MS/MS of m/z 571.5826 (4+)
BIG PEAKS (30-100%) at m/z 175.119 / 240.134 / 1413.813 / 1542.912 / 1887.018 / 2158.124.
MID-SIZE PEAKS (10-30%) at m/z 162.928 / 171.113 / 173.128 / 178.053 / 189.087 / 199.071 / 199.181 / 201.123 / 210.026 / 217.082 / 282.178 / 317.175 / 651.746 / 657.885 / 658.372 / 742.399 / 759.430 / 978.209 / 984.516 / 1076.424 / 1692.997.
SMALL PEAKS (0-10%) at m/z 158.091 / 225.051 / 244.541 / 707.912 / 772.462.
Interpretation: LGILSEEKVSLLELWELRR (good, 90%)
Chemical formula: C104H175N27O30 | Mass error: +0.6 ppm | Explained intensity: 56% | Precursor neutral mass: 2282.301 Da | Stretches of unproven order: L1-G2, S5-E7, S10-L14, W15-R18
What each peak is: 175.119 -> y1 +R, 759.430 -> y5, 657.885 -> y10^2, 1413.813 -> y11 +V, 1887.018 -> y15, 171.113 -> b2 +LG, 742.399 -> b7, 158.091 -> y1-NH3, 984.516 -> y7-NH3, 173.128 -> internal-LS-CO, 189.087 -> internal-SE-CO, 199.071 -> internal-SE-H2O, 201.123 -> internal-LS, 217.082 -> internal-SE

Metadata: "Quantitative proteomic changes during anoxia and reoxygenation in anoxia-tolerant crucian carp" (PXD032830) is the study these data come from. Tissue lysis, acetone precipitation, reduction and alkylation, trypsin digestion, ZipTip C18 cleanup; nano-LC on a 50 cm PepMap C18 column with a Q Exactive, data-dependent top-10 HCD, label-free quantification. Conditions of this sample: organism: Carassius carassius. Digestion protease: trypsin. These spectra were measured on Q Exactive.